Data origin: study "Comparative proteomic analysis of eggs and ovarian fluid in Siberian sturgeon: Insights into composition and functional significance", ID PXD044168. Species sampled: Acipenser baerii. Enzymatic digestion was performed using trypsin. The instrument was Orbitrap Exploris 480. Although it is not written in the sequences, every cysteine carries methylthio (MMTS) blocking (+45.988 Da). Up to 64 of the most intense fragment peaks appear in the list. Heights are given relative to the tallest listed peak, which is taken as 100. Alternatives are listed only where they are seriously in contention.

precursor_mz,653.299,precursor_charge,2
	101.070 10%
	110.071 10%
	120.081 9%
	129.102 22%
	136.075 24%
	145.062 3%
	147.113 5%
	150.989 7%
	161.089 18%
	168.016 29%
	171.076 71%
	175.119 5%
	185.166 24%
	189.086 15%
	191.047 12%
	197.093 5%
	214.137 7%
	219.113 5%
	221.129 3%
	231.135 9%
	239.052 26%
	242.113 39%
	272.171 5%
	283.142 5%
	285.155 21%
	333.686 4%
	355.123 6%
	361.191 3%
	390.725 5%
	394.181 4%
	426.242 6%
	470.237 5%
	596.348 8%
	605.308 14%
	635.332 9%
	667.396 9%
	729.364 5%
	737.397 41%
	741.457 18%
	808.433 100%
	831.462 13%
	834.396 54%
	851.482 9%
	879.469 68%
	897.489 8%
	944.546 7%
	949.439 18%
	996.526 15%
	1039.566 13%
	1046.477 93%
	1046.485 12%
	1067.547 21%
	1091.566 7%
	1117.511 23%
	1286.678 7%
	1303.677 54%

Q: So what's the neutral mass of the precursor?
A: By the relation M = (m/z − 1.00728) × 2, M is 1304.583 Da.

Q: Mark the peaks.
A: 168.016 -> y1, 171.076 -> b2-H2O, 189.086 -> b2, 239.052 -> y2, 242.113 -> b3-H2O, 470.237 -> internal-PDTR, 729.364 -> b7, 834.396 -> y8, 949.439 -> y9, 996.526 -> b10, 1046.477 -> y10, 1067.547 -> b11, 1117.511 -> y11

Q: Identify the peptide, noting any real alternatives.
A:
- STAPDTRPVAAAC	almost certain, 99%

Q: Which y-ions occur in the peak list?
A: y1, y2, y8, y9, y10 and y11.